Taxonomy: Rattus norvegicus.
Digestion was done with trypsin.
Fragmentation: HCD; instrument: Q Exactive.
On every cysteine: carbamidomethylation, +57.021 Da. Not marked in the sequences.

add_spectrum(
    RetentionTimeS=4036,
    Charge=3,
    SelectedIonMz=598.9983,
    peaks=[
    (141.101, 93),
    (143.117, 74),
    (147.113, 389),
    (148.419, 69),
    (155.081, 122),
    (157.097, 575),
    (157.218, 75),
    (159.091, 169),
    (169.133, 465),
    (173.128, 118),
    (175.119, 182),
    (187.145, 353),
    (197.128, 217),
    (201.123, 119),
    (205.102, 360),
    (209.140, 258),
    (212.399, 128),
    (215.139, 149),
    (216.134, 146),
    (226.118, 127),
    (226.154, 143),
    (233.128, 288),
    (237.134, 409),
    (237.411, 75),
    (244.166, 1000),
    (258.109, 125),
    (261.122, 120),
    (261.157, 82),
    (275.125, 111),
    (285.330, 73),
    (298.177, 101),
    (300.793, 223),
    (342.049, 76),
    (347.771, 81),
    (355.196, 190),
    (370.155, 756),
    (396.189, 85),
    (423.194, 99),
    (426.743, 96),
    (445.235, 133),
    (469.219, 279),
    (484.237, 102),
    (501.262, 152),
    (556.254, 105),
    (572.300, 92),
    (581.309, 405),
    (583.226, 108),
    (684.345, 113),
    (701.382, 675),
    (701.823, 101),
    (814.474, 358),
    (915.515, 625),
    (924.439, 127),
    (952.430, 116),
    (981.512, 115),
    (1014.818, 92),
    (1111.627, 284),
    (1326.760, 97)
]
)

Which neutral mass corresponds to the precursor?
Neutral mass = 3 × (m/z − 1.00728) = 1793.973 Da.

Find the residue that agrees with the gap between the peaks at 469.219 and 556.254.
Gap: 87.035 | Match: serine (S) | Residue mass: 87.032

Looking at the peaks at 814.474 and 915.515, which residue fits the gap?
The distance between the peaks is 101.041, which fits the residue mass of threonine (T), 101.048.

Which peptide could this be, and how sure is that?
TMHVSKPVTITVQEPK (firm, 99%)

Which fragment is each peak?
* 244.166 = y(2)
* 370.155 = b(3)
* 701.382 = y(6)
* 915.515 = y(8)
* 169.133 = internal-PV-28
* 237.134 = internal-HV
* 147.113 = y(1)
* 205.102 = a(2)
* 814.474 = y(7)
* 187.145 = internal-TI-28
* 1111.627 = y(10)
* 469.219 = b(4)
* 209.140 = internal-HV-28
* 197.128 = internal-PV
* 355.196 = y(3)-18
* 501.262 = y(4)
* 215.139 = internal-TI
* 216.134 = internal-SK
* 226.154 = y(2)-18
* 258.109 = internal-QE
* 201.123 = internal-VT
* 173.128 = internal-VT-28
* 981.512 = b(9)
* 684.345 = b(6)
* 556.254 = b(5)
* 484.237 = y(4)-17
* 298.177 = internal-PVT
* 1326.760 = y(12)

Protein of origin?
Low affinity immunoglobulin gamma Fc region receptor II (Fcgr2, Q63203), residues 191 to 206 (other genes whose proteins hold it: 2).

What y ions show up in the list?
y1, y2, y4, y6, y7, y8, y10 and y12.

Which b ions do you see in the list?
b3, b4, b5, b6 and b9.

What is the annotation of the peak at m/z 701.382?
Assignment for m/z 701.382: y(6), i.e. the last 6 residues (TVQEPK), charge 1+.